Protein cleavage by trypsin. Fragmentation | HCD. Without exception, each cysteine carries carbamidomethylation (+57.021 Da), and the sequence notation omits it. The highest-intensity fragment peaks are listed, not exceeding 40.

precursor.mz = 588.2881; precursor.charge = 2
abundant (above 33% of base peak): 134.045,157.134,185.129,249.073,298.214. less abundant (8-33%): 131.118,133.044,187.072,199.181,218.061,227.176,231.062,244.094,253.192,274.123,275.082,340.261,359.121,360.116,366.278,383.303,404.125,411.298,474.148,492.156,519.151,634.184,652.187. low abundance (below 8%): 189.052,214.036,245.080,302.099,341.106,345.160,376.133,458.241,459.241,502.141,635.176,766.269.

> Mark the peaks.
134.045 [y1], 249.073 [y2], 492.156 [y5], 652.187 [y6], 185.129 [b2], 298.214 [b3], 411.298 [b4], 231.062 [y2-H2O], 474.148 [y5-H2O], 634.184 [y6-H2O], 157.134 [a2], 383.303 [a4], 187.072 [int(GE)], 199.181 [int(LL-CO)], 218.061 [int(CG)], 227.176 [int(LL)], 244.094 [int(GGE)], 245.080 [int(ED)], 274.123 [int(LC)], 275.082 [int(CGG)], 302.099 [int(GED)], 340.261 [int(LLL)], 359.121 [int(GGED)], 404.125 [int(CGGE)], 133.044 [immonium C(cam)]

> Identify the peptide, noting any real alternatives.
ALLLLCGGEDD
Conf.: near certain, 99%

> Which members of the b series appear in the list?
b2, b3 and b4.

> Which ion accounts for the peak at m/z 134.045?
m/z 134.045: y1, the last residue (D), charge 1+.

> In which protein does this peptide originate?
Annexin A5 (Anxa5, P48036), residues 309 to 319.

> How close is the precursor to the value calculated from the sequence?
The theoretical m/z is 588.2843, which gives an error of +6.5 ppm.